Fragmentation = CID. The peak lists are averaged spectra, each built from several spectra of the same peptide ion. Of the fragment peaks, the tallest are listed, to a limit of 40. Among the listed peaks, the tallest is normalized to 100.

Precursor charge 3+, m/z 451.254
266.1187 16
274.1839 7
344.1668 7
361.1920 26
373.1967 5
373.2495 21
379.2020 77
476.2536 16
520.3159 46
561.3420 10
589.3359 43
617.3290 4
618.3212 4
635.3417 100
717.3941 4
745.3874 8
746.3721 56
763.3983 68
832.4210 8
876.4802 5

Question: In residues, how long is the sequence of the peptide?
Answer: Its length is 11 residues.

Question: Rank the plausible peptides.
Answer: HQLPIQDFVVR [firm]

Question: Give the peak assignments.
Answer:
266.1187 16 b2+
274.1839 7 y2+
344.1668 7 unknown
361.1920 26 b3-H2O+
373.1967 5 y6-H2O++
373.2495 21 y3+
379.2020 77 b3+
476.2536 16 b4+
520.3159 46 y4+
561.3420 10 a5+
589.3359 43 b5+
617.3290 4 y5-H2O+
618.3212 4 y5-NH3+
635.3417 100 y5+
717.3941 4 b6+
745.3874 8 y6-H2O+
746.3721 56 y6-NH3+
763.3983 68 y6+
832.4210 8 b7+
876.4802 5 y7+

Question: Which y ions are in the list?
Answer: y2, y3, y4, y5, y6 and y7.